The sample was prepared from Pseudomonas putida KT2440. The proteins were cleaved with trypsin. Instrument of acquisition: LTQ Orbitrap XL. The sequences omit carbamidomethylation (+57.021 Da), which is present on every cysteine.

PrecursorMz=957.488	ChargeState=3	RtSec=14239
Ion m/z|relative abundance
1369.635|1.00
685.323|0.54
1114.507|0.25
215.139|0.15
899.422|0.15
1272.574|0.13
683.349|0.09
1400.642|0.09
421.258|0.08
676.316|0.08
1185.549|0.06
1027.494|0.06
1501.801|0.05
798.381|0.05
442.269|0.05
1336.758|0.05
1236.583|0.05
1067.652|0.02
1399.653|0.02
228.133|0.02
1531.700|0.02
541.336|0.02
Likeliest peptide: TLVQVGVKEIEASFPSASQTDFDFVR
P(correct): 0.99
Modified residues: none; Explained intensity: 94%; Source protein: 2-isopropylmalate synthase (leuA, Q88P28); Taxon: Pseudomonas putida; Precursor neutral mass: 2869.442 Da
Fragment matches: 1369.635: y(12)+ | 685.323: y(12)++ | 1114.507: y(9)+ | 215.139: b(2)+ | 899.422: y(7)+ | 1272.574: y(11)+ | 683.349: y(5)+ | 421.258: y(3)+ | 676.316: y(12)-H2O++ | 1185.549: y(10)+ | 1027.494: y(8)+ | 1501.801: b(14)+ | 798.381: y(6)+ | 442.269: b(4)+ | 1336.758: b(13)-H2O+ | 1067.652: b(10)+ | 228.133: int. VQ | 541.336: b(5)+